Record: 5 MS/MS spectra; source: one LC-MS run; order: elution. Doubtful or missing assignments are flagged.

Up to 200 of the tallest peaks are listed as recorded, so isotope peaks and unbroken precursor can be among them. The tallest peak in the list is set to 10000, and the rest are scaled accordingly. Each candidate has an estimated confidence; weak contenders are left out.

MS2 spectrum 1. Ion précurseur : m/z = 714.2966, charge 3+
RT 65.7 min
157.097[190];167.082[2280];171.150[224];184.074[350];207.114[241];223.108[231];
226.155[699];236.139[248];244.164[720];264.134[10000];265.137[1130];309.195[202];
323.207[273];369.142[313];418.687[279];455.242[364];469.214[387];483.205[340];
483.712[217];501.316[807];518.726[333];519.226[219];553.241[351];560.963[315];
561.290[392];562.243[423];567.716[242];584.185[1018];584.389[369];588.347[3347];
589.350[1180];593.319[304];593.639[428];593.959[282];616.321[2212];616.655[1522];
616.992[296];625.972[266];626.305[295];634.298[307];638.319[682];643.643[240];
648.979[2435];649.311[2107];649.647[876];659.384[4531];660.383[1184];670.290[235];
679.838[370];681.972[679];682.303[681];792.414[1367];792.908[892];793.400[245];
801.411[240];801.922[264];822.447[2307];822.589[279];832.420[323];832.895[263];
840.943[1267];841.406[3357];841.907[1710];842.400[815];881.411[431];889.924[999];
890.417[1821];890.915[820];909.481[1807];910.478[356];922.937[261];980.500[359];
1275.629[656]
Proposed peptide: S(+79.97)PPPKT(+79.97)PS(+79.97)EASYASTRPK [strong, 95%]
Labelled peaks:
ion	m/z
b3-H3PO4	264.134
y6	659.384
y15-H3PO4++	841.406
y5	588.347
y7	822.447
b2-H3PO4	167.082
y8	909.481
y15-H3PO4++ isotope	841.907
y6 isotope	660.383
y5 isotope	589.350
b3-H3PO4 isotope	265.137
y16-H3PO4++	889.924
y4	501.316
y2	244.164
y2-H2O	226.155
y12-H3PO4++	638.319
y12-H3PO4	1275.629
y8++	455.242
y8 isotope	910.478
internal-PPK	323.207
b10-H3PO4++	567.716
b6-H3PO4	670.290

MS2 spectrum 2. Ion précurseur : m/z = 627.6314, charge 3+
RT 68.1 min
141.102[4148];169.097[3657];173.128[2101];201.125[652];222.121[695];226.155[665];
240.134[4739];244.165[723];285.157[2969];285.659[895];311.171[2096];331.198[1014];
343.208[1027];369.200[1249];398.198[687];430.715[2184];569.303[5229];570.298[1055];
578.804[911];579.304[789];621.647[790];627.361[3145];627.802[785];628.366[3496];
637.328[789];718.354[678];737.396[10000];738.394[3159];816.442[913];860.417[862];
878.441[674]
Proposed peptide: APAAPASAATS(+79.97)PAPAPEAPR [weak, 60%] or APAAPASAAT(+79.97)SPAPAPEAPR [very weak, 25%]
Labelled peaks (first sequence):
ion	m/z
y7	737.396
y5	569.303
b3	240.134
a2	141.102
b2	169.097
y7 isotope	738.394
y5++	285.157
b4	311.171
y7++	369.200
y3	343.208
y5++ isotope	285.659
b8	637.328
b3-H2O	222.121
b11-H3PO4	878.441

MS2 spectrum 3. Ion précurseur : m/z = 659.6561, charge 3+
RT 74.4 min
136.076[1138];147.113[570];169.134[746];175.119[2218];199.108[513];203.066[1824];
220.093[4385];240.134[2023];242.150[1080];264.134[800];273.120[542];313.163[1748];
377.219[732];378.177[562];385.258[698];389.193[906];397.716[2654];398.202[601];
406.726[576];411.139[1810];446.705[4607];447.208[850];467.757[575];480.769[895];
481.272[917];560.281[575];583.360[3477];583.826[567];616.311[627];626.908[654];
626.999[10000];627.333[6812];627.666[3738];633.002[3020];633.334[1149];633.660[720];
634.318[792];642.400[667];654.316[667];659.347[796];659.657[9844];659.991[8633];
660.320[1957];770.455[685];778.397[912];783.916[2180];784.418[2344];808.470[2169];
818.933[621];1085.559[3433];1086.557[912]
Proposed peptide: S(+79.97)RSPLRN(+0.98)GEEQGSIPLR [strong, 90%]
Labelled peaks:
ion	m/z
p-H3PO4+++	626.999
p+++	659.657
p+++ isotope	659.991
p-H3PO4+++ isotope	627.333
b7++	446.705
p-H3PO4+++ 2nd isotope	627.666
y10	1085.559
b7-H3PO4++	397.716
y14++ isotope	784.418
y1	175.119
y14++	783.916
p+++ 2nd isotope	660.320
b3	411.139
b3-H3PO4	313.163
y10 isotope	1086.557
b6++	389.193
b7++ isotope	447.208
y7-NH3++	377.219
y3	385.258
y7	770.455
y6	642.400
internal-QGS	273.120

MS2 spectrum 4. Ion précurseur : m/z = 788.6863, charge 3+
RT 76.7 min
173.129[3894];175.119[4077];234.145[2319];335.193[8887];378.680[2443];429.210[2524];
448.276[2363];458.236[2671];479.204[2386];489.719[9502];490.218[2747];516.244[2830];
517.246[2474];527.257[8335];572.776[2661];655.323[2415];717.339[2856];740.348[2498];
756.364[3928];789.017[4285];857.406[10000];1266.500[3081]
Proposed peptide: SRVDS(+79.97)PTSGPSDQLTTHDLDR [strong, 85%]
Labelled peaks:
ion	m/z
y7	857.406
b5-H3PO4	527.257
y1	175.119
y6	756.364
b12	1266.500
b4	458.236
y7++	429.210
y5	655.323

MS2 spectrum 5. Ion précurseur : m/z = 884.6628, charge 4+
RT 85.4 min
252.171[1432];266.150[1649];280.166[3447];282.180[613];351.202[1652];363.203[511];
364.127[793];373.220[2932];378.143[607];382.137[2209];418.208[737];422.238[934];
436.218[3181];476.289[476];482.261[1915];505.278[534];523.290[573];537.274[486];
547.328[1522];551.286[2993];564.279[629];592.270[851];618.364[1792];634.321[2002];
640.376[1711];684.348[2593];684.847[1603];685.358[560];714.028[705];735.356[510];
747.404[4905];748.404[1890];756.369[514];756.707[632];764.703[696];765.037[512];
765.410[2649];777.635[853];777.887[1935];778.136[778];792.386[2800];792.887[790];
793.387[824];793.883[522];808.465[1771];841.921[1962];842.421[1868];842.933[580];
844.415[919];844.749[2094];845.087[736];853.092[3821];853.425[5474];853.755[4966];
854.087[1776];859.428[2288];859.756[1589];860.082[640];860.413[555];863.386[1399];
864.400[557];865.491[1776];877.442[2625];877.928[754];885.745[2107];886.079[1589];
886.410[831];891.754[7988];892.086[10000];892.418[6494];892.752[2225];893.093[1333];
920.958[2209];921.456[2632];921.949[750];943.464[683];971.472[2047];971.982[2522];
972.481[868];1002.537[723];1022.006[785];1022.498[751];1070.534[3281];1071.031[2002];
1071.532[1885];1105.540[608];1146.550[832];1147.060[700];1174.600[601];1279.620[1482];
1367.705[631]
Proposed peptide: IT(+79.97)SPIAAEPPAT(+79.97)SPTTSAVTN(+0.98)GHGNHGPAPAVPTR [strong, 85%]
Labelled peaks:
ion	m/z
y27+++ isotope	892.086
y27+++	891.754
y27+++ 2nd isotope	892.418
y22++	1070.534
y3	373.220
y16++	792.386
b8-H3PO4	765.410
y19++ isotope	921.456
y18++	877.442
y14++	684.348
y20++ isotope	971.982
y27+++ 3rd isotope	892.752
b3	382.137
y19++	920.958
y20++	971.472
y22++ isotope	1071.031
y17++	841.921
internal-PIAAE	482.261
y22++ 2nd isotope	1071.532
y17++ isotope	842.421
y9	865.491
y8	808.465
y6	640.376
internal-PPA	266.150
y14++ isotope	684.847
b8	863.386
y20++ 2nd isotope	972.481
b5	592.270
y16++ 2nd isotope	793.387
b3-H2O	364.127
y16++ isotope	792.887
y21++	1022.006
y10	1002.537
y22+++	714.028
y14	1367.705
a5	564.279
internal-PIA	282.180
y23-NH3++	1105.540
y16++ 3rd isotope	793.883

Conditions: In terms of species, the sample is from Caenorhabditis elegans. The study asks how C. elegans encodes a learned salt concentration, and seeks neuronal targets of the kinase PKC-1. Neuron-specific proteins were biotinylated by pan-neuronal TurboID and enriched with streptavidin. Total and phosphopeptide profiles were then compared between pkc-1 loss-of-function mutants and worms expressing gain-of-function pkc-1 pan-neuronally, in triplicate. Young adult worms sonicated in PTS buffer; biotinylated proteins enriched on streptavidin agarose; reduced, alkylated, trypsin digested, detergent removed, C18 desalted. Recorded for this sample: material: whole animals, neuronal proteins labelled by TurboID; genotype: pan-neuronal pkc-1(A160E) gain of function; pan-neuronal TurboID; time: young adult; extract: streptavidin-enriched proteins, phosphopeptides. Digestion enzyme: trypsin. The spectra come from Q Exactive HF, and fragmentation was by HCD.